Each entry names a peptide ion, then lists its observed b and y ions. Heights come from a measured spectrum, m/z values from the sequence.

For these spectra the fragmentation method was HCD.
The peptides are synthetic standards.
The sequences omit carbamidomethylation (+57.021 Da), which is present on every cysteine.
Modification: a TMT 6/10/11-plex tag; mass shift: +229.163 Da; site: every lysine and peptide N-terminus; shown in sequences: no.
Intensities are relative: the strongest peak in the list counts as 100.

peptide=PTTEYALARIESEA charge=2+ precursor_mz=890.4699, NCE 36
219.098(3) y2
306.130(5) y3
327.223(3) b1
428.271(34) b2
435.172(3) y4
529.318(21) b3
548.256(4) y5
616.845(54) b9++
658.361(65) b4
673.388(7) b10++
704.357(14) y6
737.909(61) b11++
775.394(17) y7
781.425(14) b12++
821.424(52) b5
845.946(45) b13++
888.479(21) y8
892.461(100) b6
959.516(21) y9
1005.545(40) b7
1076.583(18) b8
1122.579(50) y10
1251.622(19) y11
1352.669(27) y12
1453.717(15) y13

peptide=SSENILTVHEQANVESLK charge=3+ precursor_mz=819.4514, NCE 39
317.202(8) b1
376.276(66) y1
404.234(5) b2
489.360(30) y2
533.277(17) b3
576.392(63) y3
605.835(34) b9++
647.320(87) b4
670.356(49) b10++
692.375(10) y10++
705.434(65) y4
734.386(38) b11++
760.404(100) b5
769.904(22) b12++
804.503(33) y5
826.926(14) b13++
873.488(58) b6
918.546(38) y6
974.536(70) b7
989.583(37) y7
1073.604(43) b8
1117.641(23) y8
1210.663(5) b9
1246.684(23) y9
1383.743(11) y10

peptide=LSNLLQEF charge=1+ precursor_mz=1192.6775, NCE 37
166.086(3) y1
343.254(34) b1
430.286(36) b2
544.329(100) b3
657.413(67) b4
770.497(28) b5
898.556(13) b6
1027.599(3) b7

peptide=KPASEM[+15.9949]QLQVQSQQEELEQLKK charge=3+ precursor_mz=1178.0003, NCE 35
367.270(3) y2++
376.276(48) y1
423.812(10) y3++
486.300(10) b5++
487.842(6) y4++
552.363(6) y5++
559.818(6) b6++
587.428(100) b1
608.905(10) y6++
623.847(26) b7++
673.426(13) y7++
680.389(26) b8++
733.534(32) y2
737.948(10) y8++
744.418(35) b9++
755.518(10) b3
793.952(16) b10++
801.977(10) y9++
842.550(3) b4
846.618(19) y3
857.982(10) b11++
866.006(6) y10++
901.498(6) b12++
909.522(19) y11++
971.593(35) b5
973.552(10) y12++
974.676(32) y4
1023.086(6) y13++
1087.115(6) y14++
1103.719(23) y5
1216.803(19) y6
1246.687(10) b7
1345.846(16) y7
1359.771(10) b8
1473.286(6) y21++
1474.888(23) y8
1487.829(6) b9
1586.898(10) b10
1602.947(13) y9
1714.956(6) b11
1818.037(13) y11
1946.096(10) y12

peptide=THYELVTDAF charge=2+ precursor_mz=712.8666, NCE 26
166.086(6) y1
237.123(10) y2
352.150(2) y3
437.237(73) b5++
453.198(7) y4
468.277(6) b2
486.771(30) b6++
537.295(13) b7++
552.266(1) y5
594.809(100) b8++
630.327(27) b9++
631.340(11) b3
760.383(20) b4
873.467(27) b5
972.535(32) b6
1073.583(4) b7
1188.610(7) b8
1259.647(2) b9